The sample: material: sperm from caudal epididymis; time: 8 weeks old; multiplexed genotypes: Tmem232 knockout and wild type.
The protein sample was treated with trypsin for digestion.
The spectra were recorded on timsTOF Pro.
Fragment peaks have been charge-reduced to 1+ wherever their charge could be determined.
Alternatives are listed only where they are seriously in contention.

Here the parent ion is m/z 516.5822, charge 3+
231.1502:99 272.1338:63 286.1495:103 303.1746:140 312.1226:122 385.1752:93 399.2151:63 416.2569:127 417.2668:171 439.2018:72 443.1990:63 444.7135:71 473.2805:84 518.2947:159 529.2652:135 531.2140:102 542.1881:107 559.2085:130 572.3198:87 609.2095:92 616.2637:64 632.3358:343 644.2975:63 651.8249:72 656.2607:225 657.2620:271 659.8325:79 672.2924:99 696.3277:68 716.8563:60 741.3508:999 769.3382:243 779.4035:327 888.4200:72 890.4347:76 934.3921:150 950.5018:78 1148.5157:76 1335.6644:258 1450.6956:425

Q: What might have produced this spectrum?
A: PDDRDGLFDTIQR
Conf.: high
Other candidates: nothing close

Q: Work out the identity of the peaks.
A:
| m/z | ion |
|---|---|
| 286.1495 | y2-NH3 |
| 303.1746 | y2 |
| 385.1752 | b7^2 |
| 416.2569 | y3 |
| 632.3358 | y5 |
| 656.2607 | b6 |
| 659.8325 | y11-NH3^2 |
| 716.8563 | y12-H2O^2 |
| 741.3508 | a7 |
| 769.3382 | b7 |
| 779.4035 | y6 |
| 1335.6644 | y11 |
| 1450.6956 | y12 |

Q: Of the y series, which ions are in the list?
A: y2, y3, y5, y6, y11 and y12.

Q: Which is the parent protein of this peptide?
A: Ubiquitin carboxyl-terminal hydrolase 9X (Usp9x, P70398), residues 2363 to 2375.